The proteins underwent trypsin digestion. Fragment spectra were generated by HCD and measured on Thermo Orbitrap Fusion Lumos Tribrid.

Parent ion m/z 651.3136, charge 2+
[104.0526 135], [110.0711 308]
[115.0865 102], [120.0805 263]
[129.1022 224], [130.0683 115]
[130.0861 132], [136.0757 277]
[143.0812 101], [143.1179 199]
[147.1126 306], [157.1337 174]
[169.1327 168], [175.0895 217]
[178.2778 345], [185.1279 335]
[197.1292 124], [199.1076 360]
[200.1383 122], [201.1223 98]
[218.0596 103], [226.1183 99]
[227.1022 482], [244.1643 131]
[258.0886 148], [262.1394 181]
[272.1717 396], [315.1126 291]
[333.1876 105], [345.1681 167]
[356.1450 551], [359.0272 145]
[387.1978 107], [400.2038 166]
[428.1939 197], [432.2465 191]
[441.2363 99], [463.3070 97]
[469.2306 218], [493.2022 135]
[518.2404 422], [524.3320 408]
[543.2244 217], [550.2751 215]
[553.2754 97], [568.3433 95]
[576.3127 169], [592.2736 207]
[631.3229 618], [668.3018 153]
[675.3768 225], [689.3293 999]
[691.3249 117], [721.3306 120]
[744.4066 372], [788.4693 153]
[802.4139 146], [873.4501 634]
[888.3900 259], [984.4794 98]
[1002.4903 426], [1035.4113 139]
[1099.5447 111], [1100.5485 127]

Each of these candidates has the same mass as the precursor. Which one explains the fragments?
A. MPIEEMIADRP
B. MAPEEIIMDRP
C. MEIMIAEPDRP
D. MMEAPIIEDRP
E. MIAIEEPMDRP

The peptide is MAPEEIIMDRP (B). The b and y ion matches total 2 for A, 9 for B, 3 for C, 2 for D and 3 for E.

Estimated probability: 99%
Fragment ions:
104.05,imm(M)
175.09,a(2)
272.17,y(2)
356.15,int PEE
387.20,y(3)
469.23,int PEEI
518.24,y(4)
550.28,y(9) 2+
631.32,y(5)
744.41,y(6)
873.45,y(7)
984.48,y(8)-H2O
1002.49,y(8)
1099.54,y(9)
1100.55,y(9) M+1